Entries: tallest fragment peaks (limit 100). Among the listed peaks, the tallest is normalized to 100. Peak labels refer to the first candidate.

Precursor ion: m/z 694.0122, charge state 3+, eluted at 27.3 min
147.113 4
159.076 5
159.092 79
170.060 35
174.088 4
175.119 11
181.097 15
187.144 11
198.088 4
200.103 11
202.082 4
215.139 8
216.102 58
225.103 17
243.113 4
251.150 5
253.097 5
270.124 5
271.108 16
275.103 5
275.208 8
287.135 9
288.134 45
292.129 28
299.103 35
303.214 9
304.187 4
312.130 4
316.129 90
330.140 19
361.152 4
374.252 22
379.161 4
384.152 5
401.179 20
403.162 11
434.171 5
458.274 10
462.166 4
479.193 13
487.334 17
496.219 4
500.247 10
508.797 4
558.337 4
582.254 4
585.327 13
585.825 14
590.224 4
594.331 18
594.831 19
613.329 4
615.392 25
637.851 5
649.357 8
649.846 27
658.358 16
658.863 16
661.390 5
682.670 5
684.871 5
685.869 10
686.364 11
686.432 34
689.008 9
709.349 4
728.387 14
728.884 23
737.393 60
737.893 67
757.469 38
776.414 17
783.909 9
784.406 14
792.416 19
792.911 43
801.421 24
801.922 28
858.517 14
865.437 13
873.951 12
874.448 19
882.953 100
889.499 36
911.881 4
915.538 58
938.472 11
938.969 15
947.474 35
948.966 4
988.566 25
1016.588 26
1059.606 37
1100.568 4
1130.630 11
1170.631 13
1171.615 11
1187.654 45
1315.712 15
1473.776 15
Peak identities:
* 147.113 = y1 +K
* 303.214 = y2 +R
* 374.252 = y3 +A
* 487.334 = y4 +I
* 615.392 = y5 +Q
* 686.432 = y6 +A
* 757.469 = y7 +A
* 858.517 = y8 +T
* 915.538 = y9 +G
* 458.274 = y9^2
* 1016.588 = y10 +T
* 508.797 = y10^2
* 1130.630 = y11 +N
* 1187.654 = y12 +G
* 594.331 = y12^2
* 1315.712 = y13 +Q
* 658.358 = y13^2
* 1473.776 = y15 +SA
* 737.393 = y15^2
* 801.421 = y16^2 +Q
* 882.953 = y17^2 +Y
* 947.474 = y18^2 +E
* 316.129 = b2 +WE
* 479.193 = b3 +Y
* 1170.631 = y12-NH3
* 585.327 = y12-H2O^2
* 649.357 = y13-H2O^2
* 649.846 = y13-NH3^2
* 684.871 = y14-H2O^2
* 728.387 = y15-H2O^2
* 728.884 = y15-NH3^2
* 792.416 = y16-H2O^2
* 792.911 = y16-NH3^2
* 873.951 = y17-H2O^2
* 874.448 = y17-NH3^2
* 938.472 = y18-H2O^2
* 938.969 = y18-NH3^2
* 590.224 = b4-NH3
* 288.134 = a2
* 159.076 = int(SA)
* 200.103 = int(AQ)
* 287.135 = int(QSA)
* 292.129 = int(YQ)
* 361.152 = int(YQS-H2O)
* 379.161 = int(YQS)
* 159.092 = imm. W
* 585.825 = y12-H2O^2 M+1
* 594.831 = y12^2 M+1
* 658.863 = y13^2 M+1
* 737.893 = y15^2 M+1
* 801.922 = y16^2 M+1
Leading candidate: WEYQSAQGNTGTAAQIARK (confidence 99%)
Mods: none
Chemical formula: C89H138N28O30
Monoisotopic mass: 2079.0134 Da
Precursor mass error: +0.7 ppm
Backbone bonds with an ion: 17 of 18
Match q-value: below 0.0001
Species: Cupriavidus necator
Measured neutral mass: 2079.015 Da
Another precursor seems to contribute: NSQAVIDSIADKK [z=2] - b2 202.082, y2 275.208, b3 330.140, b4 401.179, b5 500.247, b6 613.329, y6 661.390, y7 776.414, y8 889.499, y9 988.566, y10 1059.606

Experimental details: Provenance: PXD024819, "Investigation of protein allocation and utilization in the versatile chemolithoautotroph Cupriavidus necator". The sample analysed here came from Cupriavidus necator H16. Sample details: strain: H16 (DSM 428); genome: GCA_000009285.2; material: whole cells; setting: chemostat steady state; medium: minimal medium, ammonium limitation (fructose carbon source); dilution rate: 0.20 per hour. The protease used was trypsin. Tandem mass spectra were obtained on Q Exactive HF by means of HCD fragmentation.